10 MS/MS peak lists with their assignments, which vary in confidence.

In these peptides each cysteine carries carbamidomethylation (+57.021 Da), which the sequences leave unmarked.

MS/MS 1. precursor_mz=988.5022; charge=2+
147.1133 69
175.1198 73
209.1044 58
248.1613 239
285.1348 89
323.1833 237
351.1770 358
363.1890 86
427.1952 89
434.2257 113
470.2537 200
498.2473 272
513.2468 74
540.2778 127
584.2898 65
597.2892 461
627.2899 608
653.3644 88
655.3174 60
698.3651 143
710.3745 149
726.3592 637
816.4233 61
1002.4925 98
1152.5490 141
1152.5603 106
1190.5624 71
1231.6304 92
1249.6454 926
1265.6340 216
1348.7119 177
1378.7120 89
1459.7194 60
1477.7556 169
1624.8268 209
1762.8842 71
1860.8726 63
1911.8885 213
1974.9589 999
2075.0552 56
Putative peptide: AAAHFEVPSQNLIYADTK via the M+1 peak
Reliability: very likely, 90%
Explained peaks:
y11	1249.6454
b7	726.3592
b6	627.2899
y5	597.2892
b4	351.1770
b5	498.2473
y2	248.1613
a4	323.1833
b12	1265.6340
y14	1624.8268
a5	470.2537
y12	1348.7119
y13	1477.7556
y6	710.3745
a7	698.3651
b11	1152.5490
int PSQNL	540.2778
y4	434.2257
y11-H2O	1231.6304
int HF	285.1348
b13	1378.7120
int PSQN	427.1952
int PSQNLI	653.3644
y3	363.1890
int HFEV	513.2468
y1	147.1133
int AH	209.1044

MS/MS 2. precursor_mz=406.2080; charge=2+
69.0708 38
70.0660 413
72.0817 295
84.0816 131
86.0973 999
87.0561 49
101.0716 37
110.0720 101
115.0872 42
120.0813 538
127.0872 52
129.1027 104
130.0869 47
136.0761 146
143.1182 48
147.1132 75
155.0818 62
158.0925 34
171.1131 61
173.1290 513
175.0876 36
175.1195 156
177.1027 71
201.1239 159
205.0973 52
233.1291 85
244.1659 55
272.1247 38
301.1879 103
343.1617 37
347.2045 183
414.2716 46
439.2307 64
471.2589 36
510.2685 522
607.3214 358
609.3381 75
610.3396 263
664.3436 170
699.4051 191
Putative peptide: FGPYATR
Reliability: very likely, 90%
Explained peaks:
Imm-F	120.0813
y4	510.2685
Imm-P	70.0660
y5	607.3214
y3	347.2045
y6	664.3436
y1	175.1195
Imm-Y	136.0761
a2	177.1027
int GP	155.0818
b2	205.0973
int GP-CO	127.0872
y1-NH3	158.0925

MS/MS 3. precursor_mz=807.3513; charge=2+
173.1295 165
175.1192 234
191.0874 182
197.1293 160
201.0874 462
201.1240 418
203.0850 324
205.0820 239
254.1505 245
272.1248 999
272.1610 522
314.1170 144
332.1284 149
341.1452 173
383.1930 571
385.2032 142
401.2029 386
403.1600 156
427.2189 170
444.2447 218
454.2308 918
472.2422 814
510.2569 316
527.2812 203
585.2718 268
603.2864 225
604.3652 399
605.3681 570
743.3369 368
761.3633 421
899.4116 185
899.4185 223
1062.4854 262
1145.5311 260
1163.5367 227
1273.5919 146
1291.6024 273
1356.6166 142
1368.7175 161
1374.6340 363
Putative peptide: not identified

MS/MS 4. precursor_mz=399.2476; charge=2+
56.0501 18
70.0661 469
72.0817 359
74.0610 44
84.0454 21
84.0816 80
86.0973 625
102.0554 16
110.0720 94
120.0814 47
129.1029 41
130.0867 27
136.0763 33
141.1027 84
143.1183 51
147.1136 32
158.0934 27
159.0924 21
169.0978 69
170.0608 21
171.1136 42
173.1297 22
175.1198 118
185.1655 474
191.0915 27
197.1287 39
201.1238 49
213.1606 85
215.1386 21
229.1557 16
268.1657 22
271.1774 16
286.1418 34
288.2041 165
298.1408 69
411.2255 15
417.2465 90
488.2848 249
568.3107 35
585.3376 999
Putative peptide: VIPAELR
Reliability: likely, 80%
Explained peaks:
y5	585.3376
Imm-L/I	86.0973
a2	185.1655
Imm-P	70.0661
Imm-V	72.0817
y4	488.2848
y2	288.2041
y1	175.1198
y3	417.2465
b2	213.1606
int PA-CO	141.1027
int PAE	298.1408
int PA	169.0978
y5-NH3	568.3107
y1-NH3	158.0934
Imm-E-H2O	84.0454
y2-NH3	271.1774
Imm-E	102.0554
int IPAE	411.2255

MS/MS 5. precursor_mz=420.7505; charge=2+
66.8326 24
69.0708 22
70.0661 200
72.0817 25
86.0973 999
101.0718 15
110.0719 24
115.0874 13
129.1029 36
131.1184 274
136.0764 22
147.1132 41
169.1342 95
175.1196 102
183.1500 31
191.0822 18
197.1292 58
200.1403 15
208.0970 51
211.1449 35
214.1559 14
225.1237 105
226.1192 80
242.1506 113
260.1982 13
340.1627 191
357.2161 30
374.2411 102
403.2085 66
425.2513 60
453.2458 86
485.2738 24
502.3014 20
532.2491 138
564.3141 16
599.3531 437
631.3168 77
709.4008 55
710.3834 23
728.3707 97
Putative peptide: IQPQNIK
Reliability: very likely, 90%
Explained peaks:
Imm-L/I	86.0973
y5	599.3531
Imm-P	70.0661
int PQN	340.1627
b2	242.1506
b2-NH3	225.1237
y3	374.2411
int PQNI	453.2458
int QP	226.1192
y1	147.1132
y1-H2O	129.1029
y3-NH3	357.2161
y4-NH3	485.2738
y6-NH3	710.3834
y4	502.3014
Imm-Q	101.0718
a2	214.1559
y2	260.1982

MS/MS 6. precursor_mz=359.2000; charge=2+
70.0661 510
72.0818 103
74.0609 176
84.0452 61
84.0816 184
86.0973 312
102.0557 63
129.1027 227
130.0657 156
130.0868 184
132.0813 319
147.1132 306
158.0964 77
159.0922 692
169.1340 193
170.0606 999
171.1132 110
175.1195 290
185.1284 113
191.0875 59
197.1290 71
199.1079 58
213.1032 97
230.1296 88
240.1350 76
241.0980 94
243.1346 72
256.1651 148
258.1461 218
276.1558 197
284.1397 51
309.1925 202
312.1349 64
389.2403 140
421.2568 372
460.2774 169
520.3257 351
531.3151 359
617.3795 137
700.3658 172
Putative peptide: none found

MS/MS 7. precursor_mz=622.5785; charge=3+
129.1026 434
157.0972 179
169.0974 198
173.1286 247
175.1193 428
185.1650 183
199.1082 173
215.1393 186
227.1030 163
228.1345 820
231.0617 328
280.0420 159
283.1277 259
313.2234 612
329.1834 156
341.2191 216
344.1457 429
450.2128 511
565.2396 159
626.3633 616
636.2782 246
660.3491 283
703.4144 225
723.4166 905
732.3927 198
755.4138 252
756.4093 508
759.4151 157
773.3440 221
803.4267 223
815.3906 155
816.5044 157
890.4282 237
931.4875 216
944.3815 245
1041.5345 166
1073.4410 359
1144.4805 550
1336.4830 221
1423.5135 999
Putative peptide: unassigned

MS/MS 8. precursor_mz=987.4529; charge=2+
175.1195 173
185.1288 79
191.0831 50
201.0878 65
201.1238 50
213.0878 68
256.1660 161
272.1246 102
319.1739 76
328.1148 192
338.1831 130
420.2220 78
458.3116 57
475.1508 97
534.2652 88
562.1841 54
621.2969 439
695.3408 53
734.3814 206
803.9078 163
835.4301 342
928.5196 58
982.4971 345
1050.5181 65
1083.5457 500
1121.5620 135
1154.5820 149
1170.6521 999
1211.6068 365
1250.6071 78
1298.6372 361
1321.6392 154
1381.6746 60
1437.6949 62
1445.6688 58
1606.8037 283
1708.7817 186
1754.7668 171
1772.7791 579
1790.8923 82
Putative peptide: unknown

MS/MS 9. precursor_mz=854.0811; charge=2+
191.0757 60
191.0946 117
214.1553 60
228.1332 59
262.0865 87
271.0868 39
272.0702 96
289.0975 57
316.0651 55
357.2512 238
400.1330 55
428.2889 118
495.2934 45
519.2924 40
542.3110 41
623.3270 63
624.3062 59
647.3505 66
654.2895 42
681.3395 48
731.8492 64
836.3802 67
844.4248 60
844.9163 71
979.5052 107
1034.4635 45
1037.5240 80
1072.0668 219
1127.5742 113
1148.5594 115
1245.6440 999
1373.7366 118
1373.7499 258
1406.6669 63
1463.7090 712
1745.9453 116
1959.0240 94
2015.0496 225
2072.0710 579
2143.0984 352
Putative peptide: no reliable match

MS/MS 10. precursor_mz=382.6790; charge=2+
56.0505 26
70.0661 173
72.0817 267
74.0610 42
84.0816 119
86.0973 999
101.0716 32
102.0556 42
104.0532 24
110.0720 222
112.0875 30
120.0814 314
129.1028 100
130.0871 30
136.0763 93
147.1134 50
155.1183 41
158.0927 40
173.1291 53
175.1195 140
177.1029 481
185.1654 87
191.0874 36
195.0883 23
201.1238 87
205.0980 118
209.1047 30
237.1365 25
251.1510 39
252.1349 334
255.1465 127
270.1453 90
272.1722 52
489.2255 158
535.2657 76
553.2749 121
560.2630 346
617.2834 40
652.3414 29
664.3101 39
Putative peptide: GFAGCPR
Reliability: toss-up, 60%
Explained peaks:
a2	177.1029
y5	560.2630
Imm-F	120.0814
Imm-P	70.0661
y4	489.2255
y1	175.1195
y2-NH3	255.1465
b2	205.0980
y2	272.1722
y1-NH3	158.0927
Imm-R-NH3	112.0875

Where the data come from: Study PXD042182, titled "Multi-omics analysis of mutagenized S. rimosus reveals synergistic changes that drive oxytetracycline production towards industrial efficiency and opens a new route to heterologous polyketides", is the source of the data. The sample originates from Streptomyces rimosus subsp. rimosus. Protease: trypsin. Instrument = Q Exactive HF. The software merged each recognised isotope cluster into one peak at charge 1.